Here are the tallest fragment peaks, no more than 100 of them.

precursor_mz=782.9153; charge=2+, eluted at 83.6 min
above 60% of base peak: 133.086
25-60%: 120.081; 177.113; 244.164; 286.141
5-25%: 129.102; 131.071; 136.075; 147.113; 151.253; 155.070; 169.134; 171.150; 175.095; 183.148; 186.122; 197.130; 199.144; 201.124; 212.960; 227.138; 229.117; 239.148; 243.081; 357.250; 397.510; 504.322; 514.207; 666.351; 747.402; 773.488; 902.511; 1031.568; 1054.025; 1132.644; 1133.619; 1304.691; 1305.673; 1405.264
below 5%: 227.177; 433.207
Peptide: [+27.9949]-SLGFTEEGIVFLPK
P(correct): 85%
Other possibilities: none in contention
Modifications: formylation on the N-terminus; Molecular formula: C74H113N15O22; Calculated mass: 1563.8185 Da; Bond coverage: 9 of 13; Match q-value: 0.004; From protein: Prostaglandin-H2 D-isomerase (PTGDS, O02853); Location: 169-182; Neutral mass: 1563.816 Da; Residues whose order the peaks leave open: S1-L2, G8-V10
Annotation:
mz,ion
147.113,y1
244.164,y2
357.250,y3
504.322,y4
773.488,y7
1031.568,y9
1132.644,y10
229.117,b2
286.141,b3
433.207,b4
129.102,y1-H2O
227.138,y2-NH3
201.124,a2
120.081,F immonium

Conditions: organism=Bos taurus. Conditions of this sample: strain: German Holstein; material: kidney cortex and medulla; medium: total mixed ration, 15% crude protein. The proteins had been digested by trypsin. Data acquired on Q Exactive HF.